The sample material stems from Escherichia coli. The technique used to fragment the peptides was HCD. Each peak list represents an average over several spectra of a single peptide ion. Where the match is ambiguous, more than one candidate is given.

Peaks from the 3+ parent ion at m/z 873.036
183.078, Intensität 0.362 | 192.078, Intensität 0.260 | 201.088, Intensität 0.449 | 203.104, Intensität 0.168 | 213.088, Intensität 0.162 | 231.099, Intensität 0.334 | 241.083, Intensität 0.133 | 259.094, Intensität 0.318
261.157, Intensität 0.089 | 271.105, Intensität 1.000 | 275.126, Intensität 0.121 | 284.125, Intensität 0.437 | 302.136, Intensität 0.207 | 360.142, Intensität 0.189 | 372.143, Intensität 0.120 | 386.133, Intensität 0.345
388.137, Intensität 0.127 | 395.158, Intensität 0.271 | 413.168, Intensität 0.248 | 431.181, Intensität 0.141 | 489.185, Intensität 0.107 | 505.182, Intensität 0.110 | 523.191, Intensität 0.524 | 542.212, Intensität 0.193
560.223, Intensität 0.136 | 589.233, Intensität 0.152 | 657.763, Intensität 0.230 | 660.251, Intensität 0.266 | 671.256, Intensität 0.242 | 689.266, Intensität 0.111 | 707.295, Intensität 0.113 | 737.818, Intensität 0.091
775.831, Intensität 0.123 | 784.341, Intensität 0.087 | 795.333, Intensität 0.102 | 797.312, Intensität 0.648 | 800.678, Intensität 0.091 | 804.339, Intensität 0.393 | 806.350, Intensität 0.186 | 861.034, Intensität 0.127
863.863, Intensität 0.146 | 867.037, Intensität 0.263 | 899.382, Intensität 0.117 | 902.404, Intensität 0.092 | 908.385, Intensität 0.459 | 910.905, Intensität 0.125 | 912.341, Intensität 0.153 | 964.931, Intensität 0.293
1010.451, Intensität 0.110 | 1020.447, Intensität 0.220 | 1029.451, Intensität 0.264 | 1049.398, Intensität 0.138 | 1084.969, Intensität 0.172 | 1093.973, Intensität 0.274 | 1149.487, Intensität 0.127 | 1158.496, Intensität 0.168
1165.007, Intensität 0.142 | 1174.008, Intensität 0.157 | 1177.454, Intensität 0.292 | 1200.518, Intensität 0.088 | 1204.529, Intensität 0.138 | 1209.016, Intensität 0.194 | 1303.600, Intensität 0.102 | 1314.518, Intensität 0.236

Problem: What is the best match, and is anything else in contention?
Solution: EATEEELAHGHVHGAHDHHHDHD
Assignment confidence: 0.99
Alternative assignments: nothing close

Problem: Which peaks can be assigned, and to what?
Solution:
y2 271.105
y6 797.312
y4 523.191
y16²⁺ 908.385
b2 201.088
b3-H2O 284.125
y14²⁺ 804.339
b2-H2O 183.078
y3 386.133
internal TE 231.099
internal EE 259.094
y17²⁺ 964.931
y10 1177.454
y19²⁺ 1093.973
y5 660.251
y18²⁺ 1029.451
precursor-H2O³⁺ 867.037
b4-H2O 413.168
b6-H2O 671.256
y11 1314.518
y11²⁺ 657.763
y18-H2O²⁺ 1020.447
b3 302.136
y21²⁺ 1209.016
b5-H2O 542.212
internal TEE 360.142
y21³⁺ 806.350
y19-H2O²⁺ 1084.969
y20²⁺ 1158.496
internal TE-CO 203.104
internal TE-H2O 213.088
b21²⁺ 1174.008
y7 912.341
y10²⁺ 589.233
y15-H2O²⁺ 863.863
b21-H2O²⁺ 1165.007
b4 431.181
y8 1049.398
b11 1204.529
b5 560.223
internal EE-H2O 241.083
y20-H2O²⁺ 1149.487
internal EEE 388.137
b17²⁺ 910.905
y13²⁺ 775.831
internal HH 275.126
y16-H2O²⁺ 899.382
y12²⁺ 707.295
b6 689.266
y4-H2O 505.182
b9 1010.451
internal TEEE 489.185
b12 1303.600
y14-H2O²⁺ 795.333
b7-H2O 784.341